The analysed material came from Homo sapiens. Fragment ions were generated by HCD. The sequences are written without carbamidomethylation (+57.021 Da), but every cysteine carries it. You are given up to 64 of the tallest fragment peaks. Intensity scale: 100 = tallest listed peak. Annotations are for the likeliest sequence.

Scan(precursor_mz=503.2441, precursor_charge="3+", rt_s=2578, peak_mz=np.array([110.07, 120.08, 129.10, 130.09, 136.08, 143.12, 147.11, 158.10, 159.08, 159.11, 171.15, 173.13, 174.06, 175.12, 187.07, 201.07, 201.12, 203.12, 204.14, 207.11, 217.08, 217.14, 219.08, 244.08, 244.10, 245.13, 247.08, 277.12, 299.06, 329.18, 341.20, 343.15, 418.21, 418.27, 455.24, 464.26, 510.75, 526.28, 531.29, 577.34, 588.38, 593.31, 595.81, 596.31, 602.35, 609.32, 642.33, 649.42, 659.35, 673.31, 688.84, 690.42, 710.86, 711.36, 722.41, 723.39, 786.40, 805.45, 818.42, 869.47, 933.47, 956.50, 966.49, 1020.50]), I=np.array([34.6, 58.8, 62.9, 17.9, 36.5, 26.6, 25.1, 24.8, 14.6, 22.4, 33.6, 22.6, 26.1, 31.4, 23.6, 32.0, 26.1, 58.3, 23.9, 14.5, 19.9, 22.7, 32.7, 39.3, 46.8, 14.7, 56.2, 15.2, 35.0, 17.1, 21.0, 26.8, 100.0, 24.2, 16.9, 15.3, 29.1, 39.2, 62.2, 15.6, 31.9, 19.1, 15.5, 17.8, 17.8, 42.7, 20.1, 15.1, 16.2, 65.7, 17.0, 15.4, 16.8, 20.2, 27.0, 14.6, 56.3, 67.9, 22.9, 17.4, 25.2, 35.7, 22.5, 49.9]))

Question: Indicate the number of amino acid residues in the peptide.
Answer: Residues: 14.

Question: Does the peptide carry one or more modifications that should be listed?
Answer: Yes, record oxidation on M9.

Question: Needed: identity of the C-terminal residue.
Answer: K, lysine.

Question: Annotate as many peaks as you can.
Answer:
y1: 147.11
y2: 204.14
y3: 341.20
y4: 455.24
y5: 526.28
y6: 673.31
y7: 786.40
y8: 933.47
y9: 1020.50
y9^2+: 510.75
y11^2+: 595.81
y13^2+: 688.84
b2: 247.08
y1-H2O: 129.10
y1-NH3: 130.09
y6-CH4SO: 609.32
y8-CH4SO: 869.47
y9-CH4SO: 956.50
a2: 219.08
internal-DAG: 244.10
internal-AGLS: 329.18
immonium H: 110.07
immonium F: 120.08
y11^2+ isotope: 596.31

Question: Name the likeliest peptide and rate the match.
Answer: MDAGLSFIM(ox)ANHGK
Est. probability: 99%
Not ruled out: n/a